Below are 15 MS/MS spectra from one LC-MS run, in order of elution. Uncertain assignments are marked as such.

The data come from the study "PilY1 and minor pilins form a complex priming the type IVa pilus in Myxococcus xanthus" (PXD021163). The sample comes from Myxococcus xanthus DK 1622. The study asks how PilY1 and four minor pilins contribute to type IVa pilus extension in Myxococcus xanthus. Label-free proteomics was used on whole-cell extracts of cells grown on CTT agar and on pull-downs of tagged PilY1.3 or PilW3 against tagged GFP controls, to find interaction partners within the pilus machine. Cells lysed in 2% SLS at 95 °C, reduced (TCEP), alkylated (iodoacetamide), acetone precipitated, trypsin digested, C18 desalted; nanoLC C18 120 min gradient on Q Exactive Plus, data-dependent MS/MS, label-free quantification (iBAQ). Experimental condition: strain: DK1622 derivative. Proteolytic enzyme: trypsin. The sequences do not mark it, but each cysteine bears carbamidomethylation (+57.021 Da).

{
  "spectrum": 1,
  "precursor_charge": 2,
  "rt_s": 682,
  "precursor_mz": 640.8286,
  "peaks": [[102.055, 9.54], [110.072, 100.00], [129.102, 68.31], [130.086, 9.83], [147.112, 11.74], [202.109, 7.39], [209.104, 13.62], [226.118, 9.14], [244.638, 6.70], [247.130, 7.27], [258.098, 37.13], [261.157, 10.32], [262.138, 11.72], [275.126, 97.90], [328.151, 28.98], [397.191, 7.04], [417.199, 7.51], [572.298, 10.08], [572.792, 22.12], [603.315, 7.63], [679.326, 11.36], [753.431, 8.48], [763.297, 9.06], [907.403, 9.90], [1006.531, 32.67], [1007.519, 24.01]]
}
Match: HHAAYVNNLNK
Confidence: 0.99
Mods: none; Mass error: +0.4 ppm; Backbone bonds with an ion: 8 of 10; Species: Myxococcus xanthus; Order not shown by the fragments: Y5-V6
Matched peaks:
147.11,y1
261.16,y2
1006.53,y9
572.30,y10(2+)
275.13,b2
417.20,b4
679.33,b6
397.19,b7(2+)
907.40,b8
129.10,y1-18
130.09,y1-17
328.15,b3-18
247.13,a2
209.10,int. HA
110.07,imm H

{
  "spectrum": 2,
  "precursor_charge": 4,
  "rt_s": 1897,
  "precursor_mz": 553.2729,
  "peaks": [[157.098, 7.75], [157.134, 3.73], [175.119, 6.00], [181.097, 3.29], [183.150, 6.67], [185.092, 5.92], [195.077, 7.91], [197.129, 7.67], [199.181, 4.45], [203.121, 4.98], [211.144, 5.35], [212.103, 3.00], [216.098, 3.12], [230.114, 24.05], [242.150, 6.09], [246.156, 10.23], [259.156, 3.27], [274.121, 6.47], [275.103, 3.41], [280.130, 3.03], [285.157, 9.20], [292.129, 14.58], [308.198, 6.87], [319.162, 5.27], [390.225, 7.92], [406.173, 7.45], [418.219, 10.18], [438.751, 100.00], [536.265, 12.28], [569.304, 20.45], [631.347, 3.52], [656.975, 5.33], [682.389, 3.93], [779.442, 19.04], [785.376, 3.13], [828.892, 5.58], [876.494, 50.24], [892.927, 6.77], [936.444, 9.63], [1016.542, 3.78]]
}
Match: AAVPSGASTGEHEAIELRDGDK
Confidence: 0.90
Mods: none; Mass error: +0.6 ppm; Backbone bonds with an ion: 7 of 21; Species: Myxococcus xanthus; Order not shown by the fragments: A1-V3, G6-A7, T9-E13, A14-D19, G20-K22
Matched peaks:
319.16,y3
1016.54,y9
785.38,y14(2+)
828.89,y15(2+)
892.93,y17(2+)
936.44,y18(2+)
656.98,y19(3+)
242.15,b3
Apparently also in the isolation window: TQPPLPPEAR, charge 2, m/z 553.30; its peaks: y1 175.12, b2 230.11, y2 246.16, y5 569.30, y6 682.39, y7 779.44, y8 876.49

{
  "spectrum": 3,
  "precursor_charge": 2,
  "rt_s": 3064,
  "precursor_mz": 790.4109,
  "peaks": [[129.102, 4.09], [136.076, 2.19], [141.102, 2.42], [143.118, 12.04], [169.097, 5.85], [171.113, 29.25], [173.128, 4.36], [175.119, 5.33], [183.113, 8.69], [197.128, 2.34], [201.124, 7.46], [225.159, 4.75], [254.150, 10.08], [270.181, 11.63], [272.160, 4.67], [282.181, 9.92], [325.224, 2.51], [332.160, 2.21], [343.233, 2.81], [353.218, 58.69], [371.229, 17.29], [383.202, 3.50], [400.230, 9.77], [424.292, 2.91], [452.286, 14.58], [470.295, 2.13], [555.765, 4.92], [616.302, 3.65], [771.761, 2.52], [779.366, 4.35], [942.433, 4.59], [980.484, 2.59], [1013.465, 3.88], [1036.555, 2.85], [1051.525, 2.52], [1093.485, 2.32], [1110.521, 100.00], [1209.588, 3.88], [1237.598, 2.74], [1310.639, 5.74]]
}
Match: AVVTVPAYYSEPQR
Confidence: 0.99
Mods: none; Mass error: +1.9 ppm; Backbone bonds with an ion: 10 of 13; Species: Myxococcus xanthus; Order not shown by the fragments: A1-V2, S10-E11, P12-Q13
Matched peaks:
175.12,y1
400.23,y3
616.30,y5
779.37,y6
942.43,y7
1013.47,y8
1110.52,y9
555.77,y9(2+)
1209.59,y10
1310.64,y11
171.11,b2
270.18,b3
371.23,b4
470.30,b5
383.20,y3-17
1093.49,y9-17
353.22,b4-18
452.29,b5-18
143.12,a2
343.23,a4
141.10,int. PA-28
169.10,int. PA
173.13,int. VT-28
183.11,int. VT-18
197.13,int. VP
201.12,int. VT
332.16,int. PAY
136.08,imm Y

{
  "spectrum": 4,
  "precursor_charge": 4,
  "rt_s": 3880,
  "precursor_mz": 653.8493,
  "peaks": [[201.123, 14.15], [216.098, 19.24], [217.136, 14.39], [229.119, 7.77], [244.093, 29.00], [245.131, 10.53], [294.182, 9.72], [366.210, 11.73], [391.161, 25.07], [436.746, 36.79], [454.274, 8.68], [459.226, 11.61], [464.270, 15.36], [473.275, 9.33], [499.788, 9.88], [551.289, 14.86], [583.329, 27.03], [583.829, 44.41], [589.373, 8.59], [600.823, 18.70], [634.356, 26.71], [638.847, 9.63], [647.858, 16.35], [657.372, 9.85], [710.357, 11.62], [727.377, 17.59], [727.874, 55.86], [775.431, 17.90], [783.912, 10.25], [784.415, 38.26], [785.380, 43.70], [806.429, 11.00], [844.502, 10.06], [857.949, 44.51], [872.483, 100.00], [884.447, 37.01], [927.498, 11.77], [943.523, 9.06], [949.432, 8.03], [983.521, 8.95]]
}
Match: RKEM(ox)LQDIAVLTGGTVVSEDLGHK
Confidence: 0.90
Mods: oxidation on M4; Mass error: +1.6 ppm; Backbone bonds with an ion: 8 of 23; Species: Myxococcus xanthus; Order not shown by the fragments: R1-D7, I8-A9, T12-T15, S18-D20, L21-K24
Matched peaks:
454.27,y4
785.38,y7
884.45,y8
983.52,y9
459.23,b7(2+)
551.29,b9(2+)
600.82,b10(2+)
657.37,b11(2+)
784.42,b6-18
727.87,b13-17(2+)
806.43,b15-18(2+)
216.10,int. TGG

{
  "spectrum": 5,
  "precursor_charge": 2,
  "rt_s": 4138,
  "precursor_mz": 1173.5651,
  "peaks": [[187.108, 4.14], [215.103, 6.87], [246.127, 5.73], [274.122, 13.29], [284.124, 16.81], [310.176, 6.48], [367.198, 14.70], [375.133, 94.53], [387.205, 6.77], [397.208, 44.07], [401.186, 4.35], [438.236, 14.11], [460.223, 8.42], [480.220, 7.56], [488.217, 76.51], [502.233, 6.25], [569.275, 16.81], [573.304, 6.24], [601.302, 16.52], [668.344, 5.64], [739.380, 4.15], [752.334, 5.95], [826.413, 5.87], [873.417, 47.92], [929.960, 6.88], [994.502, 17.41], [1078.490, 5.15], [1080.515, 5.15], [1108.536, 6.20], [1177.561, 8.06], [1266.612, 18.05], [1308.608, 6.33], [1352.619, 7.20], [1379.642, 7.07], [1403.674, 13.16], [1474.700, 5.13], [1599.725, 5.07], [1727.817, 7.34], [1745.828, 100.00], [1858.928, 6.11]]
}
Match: DVCLIPSSAHGTNPASAVMAGYK
Confidence: 0.99
Mods: only the fixed ones; Mass error: +0.5 ppm; Backbone bonds with an ion: 16 of 22; Species: Myxococcus xanthus; Order not shown by the fragments: D1-V2, P6-S8, G11-T12, P14-A15, Y22-K23
Matched peaks:
310.18,y2
367.20,y3
438.24,y4
569.28,y5
668.34,y6
739.38,y7
826.41,y8
994.50,y10
1108.54,y11
1266.61,y13
1403.67,y14
1474.70,y15
1745.83,y18
873.42,y18(2+)
929.96,y19(2+)
215.10,b2
375.13,b3
488.22,b4
601.30,b5
1080.52,b10
1352.62,b13
1727.82,y18-18
187.11,a2
460.22,a4
573.30,a5
246.13,int. CL-28
274.12,int. CL
387.21,int. CLI
480.22,int. PSSAH

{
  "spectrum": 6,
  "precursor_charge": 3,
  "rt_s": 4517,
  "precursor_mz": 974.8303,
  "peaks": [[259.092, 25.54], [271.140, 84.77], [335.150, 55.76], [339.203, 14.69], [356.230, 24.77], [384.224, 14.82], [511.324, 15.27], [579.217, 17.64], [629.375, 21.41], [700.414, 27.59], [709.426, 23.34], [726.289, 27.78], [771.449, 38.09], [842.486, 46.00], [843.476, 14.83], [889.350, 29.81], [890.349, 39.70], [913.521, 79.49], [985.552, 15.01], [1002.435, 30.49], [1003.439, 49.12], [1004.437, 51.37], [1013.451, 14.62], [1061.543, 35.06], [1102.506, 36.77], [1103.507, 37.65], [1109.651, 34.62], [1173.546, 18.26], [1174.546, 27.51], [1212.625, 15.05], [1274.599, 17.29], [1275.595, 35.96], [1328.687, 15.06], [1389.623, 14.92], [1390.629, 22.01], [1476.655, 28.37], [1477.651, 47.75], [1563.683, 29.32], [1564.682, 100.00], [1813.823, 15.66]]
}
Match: EELGASLTPGTHGSTFGGNPVAAAAANAVVR
Confidence: 0.90
Mods: none; Mass error: +2.0 ppm; Backbone bonds with an ion: 8 of 30; Species: Myxococcus xanthus; Order not shown by the fragments: L3-T8, P9-N19, P20-V21, A26-R31
Matched peaks:
629.38,y6
700.41,y7
771.45,y8
842.49,y9
913.52,y10
1109.65,y12
1061.54,y23(2+)
259.09,b2
1813.82,b19
356.23,y3-17
1174.55,b26-17(2+)
339.20,int. PVAA
Apparently also in the isolation window: VGNLSSDTAVLYFEDCR, charge 2, m/z 973.44; its peaks: b3 271.14, y2 335.15, b4 384.22, y4 579.22, y5 726.29, y6 889.35, y7 1002.44

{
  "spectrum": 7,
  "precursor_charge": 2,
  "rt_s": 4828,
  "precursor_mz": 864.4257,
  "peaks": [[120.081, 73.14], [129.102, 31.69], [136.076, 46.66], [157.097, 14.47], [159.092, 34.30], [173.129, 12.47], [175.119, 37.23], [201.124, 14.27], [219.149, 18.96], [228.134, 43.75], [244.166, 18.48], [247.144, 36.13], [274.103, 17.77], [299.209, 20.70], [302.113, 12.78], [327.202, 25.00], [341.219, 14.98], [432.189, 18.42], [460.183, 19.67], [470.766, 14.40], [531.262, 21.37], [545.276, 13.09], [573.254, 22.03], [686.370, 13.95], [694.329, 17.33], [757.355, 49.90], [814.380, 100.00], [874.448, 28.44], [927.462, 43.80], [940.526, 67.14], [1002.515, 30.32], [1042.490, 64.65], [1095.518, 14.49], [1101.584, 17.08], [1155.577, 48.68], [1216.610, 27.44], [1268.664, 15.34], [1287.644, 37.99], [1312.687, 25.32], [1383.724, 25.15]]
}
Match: SADWLIDLGPEGGAGGGR
Confidence: 0.45
Alternative assignments: SADWIIDLGPEGGAGGGR [0.45]
Matched peaks, taking the likeliest candidate:
175.12,y1
531.26,y7
757.36,y9
814.38,y10
927.46,y11
1042.49,y12
1155.58,y13
1268.66,y14
274.10,b3
460.18,b4
432.19,a4
159.09,imm W

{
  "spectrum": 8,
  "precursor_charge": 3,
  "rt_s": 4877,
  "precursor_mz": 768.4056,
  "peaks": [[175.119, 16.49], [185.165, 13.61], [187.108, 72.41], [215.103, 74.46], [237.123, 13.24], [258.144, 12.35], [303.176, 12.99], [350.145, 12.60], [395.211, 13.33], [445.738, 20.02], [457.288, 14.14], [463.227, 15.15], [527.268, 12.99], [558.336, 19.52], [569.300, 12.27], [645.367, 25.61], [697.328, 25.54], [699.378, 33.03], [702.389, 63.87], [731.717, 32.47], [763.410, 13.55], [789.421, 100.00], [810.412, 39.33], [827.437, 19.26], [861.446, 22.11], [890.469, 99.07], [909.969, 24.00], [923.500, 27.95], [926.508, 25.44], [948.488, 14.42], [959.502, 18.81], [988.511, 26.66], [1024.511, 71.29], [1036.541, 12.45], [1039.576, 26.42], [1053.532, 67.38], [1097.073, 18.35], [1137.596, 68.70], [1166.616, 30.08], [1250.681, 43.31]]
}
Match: DVLPDHLAYILYTSGSTGRPK
Confidence: 0.99
Mods: none; Mass error: -0.3 ppm; Backbone bonds with an ion: 12 of 20; Species: Myxococcus xanthus; Order not shown by the fragments: D1-V2, P4-A8, G18-K21
Matched peaks:
457.29,y4
558.34,y5
645.37,y6
702.39,y7
789.42,y8
395.21,y8(2+)
890.47,y9
445.74,y9(2+)
1053.53,y10
527.27,y10(2+)
1166.62,y11
988.51,y18(2+)
215.10,b2
861.45,b8
1024.51,b9
1137.60,b10
569.30,b10(2+)
1250.68,b11
1036.54,y19-17(2+)
187.11,a2
350.15,int. PDH
463.23,int. LPDH
697.33,int. PDHLAY

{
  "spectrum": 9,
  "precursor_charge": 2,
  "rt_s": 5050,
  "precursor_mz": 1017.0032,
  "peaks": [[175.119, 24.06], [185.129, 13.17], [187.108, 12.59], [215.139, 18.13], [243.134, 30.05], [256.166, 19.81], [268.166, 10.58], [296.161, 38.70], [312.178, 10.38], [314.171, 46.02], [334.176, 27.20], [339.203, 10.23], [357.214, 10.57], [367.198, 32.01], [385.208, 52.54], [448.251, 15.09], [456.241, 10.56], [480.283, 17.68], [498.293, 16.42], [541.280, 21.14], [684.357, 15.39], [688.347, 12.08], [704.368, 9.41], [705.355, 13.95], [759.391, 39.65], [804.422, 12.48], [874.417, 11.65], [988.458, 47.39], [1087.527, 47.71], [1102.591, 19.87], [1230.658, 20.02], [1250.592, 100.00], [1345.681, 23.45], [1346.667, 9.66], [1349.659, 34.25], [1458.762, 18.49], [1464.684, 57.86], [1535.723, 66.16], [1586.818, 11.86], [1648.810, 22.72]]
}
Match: ELAALADVYVNDAFGTAHR
Confidence: 0.90
Mods: none; Mass error: -4.7 ppm; Backbone bonds with an ion: 15 of 18; Species: Myxococcus xanthus; Order not shown by the fragments: E1-L2, G15-A17
Matched peaks:
175.12,y1
312.18,y2
541.28,y5
688.35,y6
759.39,y7
874.42,y8
988.46,y9
1087.53,y10
1250.59,y11
1349.66,y12
1464.68,y13
1535.72,y14
1648.81,y15
243.13,b2
314.17,b3
385.21,b4
498.29,b5
684.36,b7
296.16,b3-18
367.20,b4-18
480.28,b5-18
215.14,a2
357.21,a4
185.13,int. LA
256.17,int. LAA

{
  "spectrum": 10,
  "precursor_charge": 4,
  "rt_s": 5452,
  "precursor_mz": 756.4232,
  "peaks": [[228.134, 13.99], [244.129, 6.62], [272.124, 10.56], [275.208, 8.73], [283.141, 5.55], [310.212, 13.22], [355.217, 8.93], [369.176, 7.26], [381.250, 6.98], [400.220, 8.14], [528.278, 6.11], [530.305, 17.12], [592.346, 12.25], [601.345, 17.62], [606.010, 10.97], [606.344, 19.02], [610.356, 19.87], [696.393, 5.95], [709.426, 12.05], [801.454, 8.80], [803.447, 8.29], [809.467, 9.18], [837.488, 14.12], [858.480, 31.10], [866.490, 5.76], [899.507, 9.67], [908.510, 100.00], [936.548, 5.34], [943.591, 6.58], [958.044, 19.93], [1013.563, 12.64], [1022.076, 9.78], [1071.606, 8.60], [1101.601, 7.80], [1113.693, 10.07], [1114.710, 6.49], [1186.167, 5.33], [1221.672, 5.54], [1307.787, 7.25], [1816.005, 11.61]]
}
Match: GDVPVIAGTAVQVPTFYGHGLTLNVQLKK
Confidence: 0.90
Mods: none; Mass error: -0.5 ppm; Backbone bonds with an ion: 13 of 28; Species: Myxococcus xanthus; Order not shown by the fragments: G1-V3, V5-I6, G8-A10, P14-T15, F16-Y17, G18-H19, G20-L21, T22-L27
Matched peaks:
275.21,y2
943.59,y8
1113.69,y10
1307.79,y12
809.47,y14(2+)
1816.01,y16
908.51,y16(2+)
606.01,y16(3+)
958.04,y17(2+)
1022.08,y18(2+)
1071.61,y19(2+)
1186.17,y22(2+)
1221.67,y23(2+)
272.12,b3
369.18,b4
899.51,y16-18(2+)
1013.56,y18-17(2+)
244.13,a3
228.13,int. VQ
310.21,int. PVI
381.25,int. PVIA
400.22,int. TAVQ
606.34,y16(3+) isotope

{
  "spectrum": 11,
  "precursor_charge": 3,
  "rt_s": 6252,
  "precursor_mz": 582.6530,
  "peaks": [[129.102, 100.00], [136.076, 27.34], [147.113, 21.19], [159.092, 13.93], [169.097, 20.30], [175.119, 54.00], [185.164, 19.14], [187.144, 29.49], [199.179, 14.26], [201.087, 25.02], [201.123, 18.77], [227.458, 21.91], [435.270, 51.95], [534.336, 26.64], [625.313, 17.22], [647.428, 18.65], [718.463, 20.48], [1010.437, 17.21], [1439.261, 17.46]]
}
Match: EALLSGDVDQALVLFR
Confidence: 0.90
Mods: none; Mass error: +0.7 ppm; Backbone bonds with an ion: 6 of 15; Species: Myxococcus xanthus; Order not shown by the fragments: E1-A2, L3-Q10, L14-F15
Matched peaks:
175.12,y1
435.27,y3
534.34,y4
647.43,y5
718.46,y6
201.09,b2

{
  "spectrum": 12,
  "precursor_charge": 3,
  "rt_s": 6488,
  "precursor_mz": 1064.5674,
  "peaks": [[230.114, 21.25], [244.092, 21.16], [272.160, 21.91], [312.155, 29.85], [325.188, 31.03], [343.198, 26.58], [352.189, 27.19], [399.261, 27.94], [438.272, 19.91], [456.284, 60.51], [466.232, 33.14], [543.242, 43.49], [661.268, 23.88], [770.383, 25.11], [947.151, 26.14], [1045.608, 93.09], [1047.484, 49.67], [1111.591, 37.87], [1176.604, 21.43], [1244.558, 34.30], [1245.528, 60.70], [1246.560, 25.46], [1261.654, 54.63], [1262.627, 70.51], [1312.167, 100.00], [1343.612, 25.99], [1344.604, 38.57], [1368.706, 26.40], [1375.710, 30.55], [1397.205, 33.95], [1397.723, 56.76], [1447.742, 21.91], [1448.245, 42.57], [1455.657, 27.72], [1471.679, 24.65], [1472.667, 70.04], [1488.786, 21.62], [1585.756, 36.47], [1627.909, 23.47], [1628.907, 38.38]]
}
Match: ALITGITGQDGSYLAELLLSKGYEVHGMVR
Confidence: 0.90
Mods: none; Mass error: +3.4 ppm; Backbone bonds with an ion: 10 of 29; Species: Myxococcus xanthus; Order not shown by the fragments: A1-I3, G8-D10, G11-L17, S20-K21, G22-R30
Matched peaks:
1047.48,y9
1262.63,y11
1375.71,y12
1488.79,y13
1111.59,y20(2+)
1261.65,y23(2+)
1312.17,y24(2+)
1368.71,y25(2+)
1397.21,y26(2+)
1447.74,y27(2+)
399.26,b4
456.28,b5
438.27,b5-18
272.16,int. ITG
1448.25,y27(2+) isotope
Apparently also in the isolation window: DALDGAIQVTEEDAFEFTR, charge 2, m/z 1064.00; its peaks: b6 543.24, y6 770.38, y11 1343.61, y12 1471.68

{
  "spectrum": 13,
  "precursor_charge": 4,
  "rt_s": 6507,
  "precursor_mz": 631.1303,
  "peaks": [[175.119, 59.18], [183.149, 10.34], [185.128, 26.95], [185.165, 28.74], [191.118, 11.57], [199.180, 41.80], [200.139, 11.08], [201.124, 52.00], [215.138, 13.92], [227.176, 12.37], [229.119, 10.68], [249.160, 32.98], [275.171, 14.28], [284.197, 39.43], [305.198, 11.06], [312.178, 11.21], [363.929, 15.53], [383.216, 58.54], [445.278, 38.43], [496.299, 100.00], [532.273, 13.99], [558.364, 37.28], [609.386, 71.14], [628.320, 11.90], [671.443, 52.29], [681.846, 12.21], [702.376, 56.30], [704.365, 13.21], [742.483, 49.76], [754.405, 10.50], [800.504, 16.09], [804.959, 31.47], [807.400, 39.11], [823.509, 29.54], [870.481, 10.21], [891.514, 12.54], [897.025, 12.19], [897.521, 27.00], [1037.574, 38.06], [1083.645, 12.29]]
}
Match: AFKVLGIALSGGRDSLLTLLIAHR
Confidence: 0.90
Mods: none; Mass error: +0.7 ppm; Backbone bonds with an ion: 9 of 23; Species: Myxococcus xanthus; Order not shown by the fragments: A1-I7, S10-L17, T18-L19
Matched peaks:
175.12,y1
312.18,y2
383.22,y3
496.30,y4
609.39,y5
305.20,y5(2+)
823.51,y7
804.96,y15(2+)
897.03,y17(2+)
800.50,b8
891.51,b18-18(2+)
191.12,a2
284.20,int. LGI

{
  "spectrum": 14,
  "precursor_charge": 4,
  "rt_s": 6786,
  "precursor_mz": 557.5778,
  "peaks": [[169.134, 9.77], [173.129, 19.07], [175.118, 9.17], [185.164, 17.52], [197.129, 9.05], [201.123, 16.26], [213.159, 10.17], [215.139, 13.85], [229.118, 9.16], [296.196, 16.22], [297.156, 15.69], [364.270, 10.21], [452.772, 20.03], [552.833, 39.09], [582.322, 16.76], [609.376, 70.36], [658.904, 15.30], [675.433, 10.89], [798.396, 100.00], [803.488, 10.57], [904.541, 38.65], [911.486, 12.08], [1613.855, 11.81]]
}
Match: LPAGATATDLVLTVTQMLRKK
Confidence: 0.90
Mods: none; Mass error: +2.3 ppm; Backbone bonds with an ion: 8 of 20; Species: Myxococcus xanthus; Order not shown by the fragments: L1-A7, T8-D9, T13-V14, M17-K21
Matched peaks:
675.43,y5
803.49,y6
904.54,y7
452.77,y7(2+)
552.83,y9(2+)
609.38,y10(2+)
658.90,y11(2+)
582.32,b7
798.40,b9
911.49,b10
173.13,int. TV-28
185.16,int. LV-28
197.13,int. LT-18
201.12,int. TV
213.16,int. LV
215.14,int. LT
229.12,int. DL
297.16,int. PAGA

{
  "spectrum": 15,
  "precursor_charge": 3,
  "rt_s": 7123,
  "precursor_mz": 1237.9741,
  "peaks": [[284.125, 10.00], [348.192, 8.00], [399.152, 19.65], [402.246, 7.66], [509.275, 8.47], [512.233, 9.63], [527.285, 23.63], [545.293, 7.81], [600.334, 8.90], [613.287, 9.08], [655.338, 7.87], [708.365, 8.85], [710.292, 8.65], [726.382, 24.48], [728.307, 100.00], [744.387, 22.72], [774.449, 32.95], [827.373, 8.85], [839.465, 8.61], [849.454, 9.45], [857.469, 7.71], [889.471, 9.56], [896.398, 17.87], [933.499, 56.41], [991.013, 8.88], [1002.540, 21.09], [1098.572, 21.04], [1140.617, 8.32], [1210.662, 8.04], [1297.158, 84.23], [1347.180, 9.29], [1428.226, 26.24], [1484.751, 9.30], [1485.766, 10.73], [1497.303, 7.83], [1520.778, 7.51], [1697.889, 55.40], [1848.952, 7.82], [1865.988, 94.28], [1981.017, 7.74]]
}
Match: GSITSVQAIYVPADDLTDPAPATAFAHLDATTVLNR
Confidence: 0.90
Mods: none; Mass error: +5.7 ppm; Backbone bonds with an ion: 12 of 35; Species: Myxococcus xanthus; Order not shown by the fragments: G1-V6, Q7-A8, Y10-V11, P12-T17, P19-A20, P21-F25, A26-H27, A30-V33, L34-R36
Matched peaks:
402.25,y3
774.45,y7
889.47,y8
1002.54,y9
1210.66,y11
1697.89,y16
849.45,y16(2+)
1865.99,y18
933.50,y18(2+)
1981.02,y19
991.01,y19(2+)
1297.16,y25(2+)
1428.23,y27(2+)
1484.75,y28(2+)
545.29,b6
744.39,b8
857.47,b9
1848.95,y18-17
527.29,b6-18
655.34,b7-18
726.38,b8-18
839.47,b9-18
1347.18,b27-17(2+)
284.13,int. PAD
348.19,int. AIY
399.15,int. PADD
509.28,int. PAPATA
512.23,int. PADDL
613.29,int. PADDLT